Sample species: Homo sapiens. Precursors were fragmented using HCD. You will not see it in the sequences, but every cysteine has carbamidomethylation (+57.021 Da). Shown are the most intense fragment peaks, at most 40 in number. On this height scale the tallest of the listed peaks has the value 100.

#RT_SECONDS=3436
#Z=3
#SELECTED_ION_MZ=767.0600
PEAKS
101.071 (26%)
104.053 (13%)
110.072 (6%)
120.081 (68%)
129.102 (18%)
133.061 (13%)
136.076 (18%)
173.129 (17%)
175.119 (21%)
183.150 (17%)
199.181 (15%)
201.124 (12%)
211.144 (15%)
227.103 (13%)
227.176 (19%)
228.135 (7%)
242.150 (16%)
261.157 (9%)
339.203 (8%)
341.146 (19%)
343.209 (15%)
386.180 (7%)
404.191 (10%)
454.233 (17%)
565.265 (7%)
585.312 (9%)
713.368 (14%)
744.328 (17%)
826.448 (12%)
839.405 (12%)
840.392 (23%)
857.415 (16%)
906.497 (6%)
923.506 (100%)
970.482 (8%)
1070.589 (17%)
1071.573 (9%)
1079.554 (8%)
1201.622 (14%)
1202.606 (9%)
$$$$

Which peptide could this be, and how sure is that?
  QFQPENIIQMFPLQNQPAR, 99%

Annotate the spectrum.
mz,ion
101.07,a1
104.05,immonium M
120.08,immonium F
175.12,y1
183.15,int(PL-CO)
199.18,int(II-CO)
211.14,int(PL)
227.10,int(PE)
227.18,int(II)
228.14,int(NI)
242.15,int(IQ)
339.20,int(PLQ)
341.15,int(PEN)
343.21,y3
386.18,b3-H2O
404.19,b3
454.23,y4-NH3
585.31,y5
713.37,y6
744.33,b6
826.45,y7
839.41,b7-H2O
840.39,b7-NH3
857.42,b7
906.50,y8-NH3
923.51,y8
970.48,b8
1070.59,y9
1201.62,y10

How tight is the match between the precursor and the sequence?
The error is +0.1 ppm relative to the theoretical m/z of 767.0599.

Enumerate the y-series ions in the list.
y1, y3, y5, y6, y7, y8, y9 and y10.

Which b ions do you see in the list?
b3, b6, b7 and b8.